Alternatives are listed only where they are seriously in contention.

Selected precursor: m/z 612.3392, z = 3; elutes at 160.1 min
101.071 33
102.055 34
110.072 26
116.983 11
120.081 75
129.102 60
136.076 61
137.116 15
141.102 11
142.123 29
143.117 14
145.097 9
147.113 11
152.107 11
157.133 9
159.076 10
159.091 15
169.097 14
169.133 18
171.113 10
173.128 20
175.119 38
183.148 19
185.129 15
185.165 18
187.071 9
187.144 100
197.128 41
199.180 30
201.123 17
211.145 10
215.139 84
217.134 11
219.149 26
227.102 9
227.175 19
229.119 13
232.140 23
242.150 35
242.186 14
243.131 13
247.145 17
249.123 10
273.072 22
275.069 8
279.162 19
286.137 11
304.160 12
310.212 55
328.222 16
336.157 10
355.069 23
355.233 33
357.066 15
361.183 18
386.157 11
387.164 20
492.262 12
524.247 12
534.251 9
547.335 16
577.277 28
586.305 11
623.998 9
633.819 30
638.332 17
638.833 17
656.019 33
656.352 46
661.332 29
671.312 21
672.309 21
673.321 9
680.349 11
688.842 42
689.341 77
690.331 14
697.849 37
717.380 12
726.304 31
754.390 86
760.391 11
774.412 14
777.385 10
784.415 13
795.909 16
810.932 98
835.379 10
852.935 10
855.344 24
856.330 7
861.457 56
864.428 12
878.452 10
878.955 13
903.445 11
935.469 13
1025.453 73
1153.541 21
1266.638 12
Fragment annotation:
m/z 175.119: y1 +R
m/z 232.140: y2 +G
m/z 361.183: y3 +E
m/z 524.247: y4 +Y
m/z 726.304: y6 +DS
m/z 855.344: y7 +E
m/z 1025.453: y9 +GL
m/z 1153.541: y10 +K
m/z 577.277: y10^2
m/z 1266.638: y11 +L
m/z 633.819: y11^2
m/z 697.849: y12^2 +Q
m/z 754.390: y13^2 +L
m/z 810.932: y14^2 +L
m/z 861.457: y15^2 +T
m/z 215.139: b2 +LT
m/z 328.222: b3 +L
m/z 688.842: y12-H2O^2
m/z 689.341: y12-NH3^2
m/z 852.935: y15-NH3^2
m/z 197.128: b2-H2O
m/z 310.212: b3-H2O
m/z 187.144: a2
m/z 143.117: int. GL-CO
m/z 159.076: int. EG-CO
m/z 171.113: int. GL
m/z 187.071: int. EG
m/z 199.180: int. LL-CO
m/z 227.175: int. LL
m/z 242.150: int. LQ
m/z 242.186: int. LK
m/z 243.131: int. LE
m/z 355.233: int. LLQ
m/z 101.071: immonium Q
m/z 102.055: immonium E
m/z 136.076: immonium Y
Candidate: LTLLQLKGLEDSYEGR
Probability: 99%
Modifications: none | Chemical formula: C81H135N21O27 | Calculated monoisotopic mass: 1833.9836 Da | Intensity explained: 55% | Backbone bonds with an ion: 13 of 15 | Species: Homo sapiens | Precursor neutral mass: 1833.996 Da | Residues whose order the peaks leave open: G8-L9, D11-S12

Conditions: Sample organism: Homo sapiens. Digestion enzyme: trypsin. Fragmentation: HCD.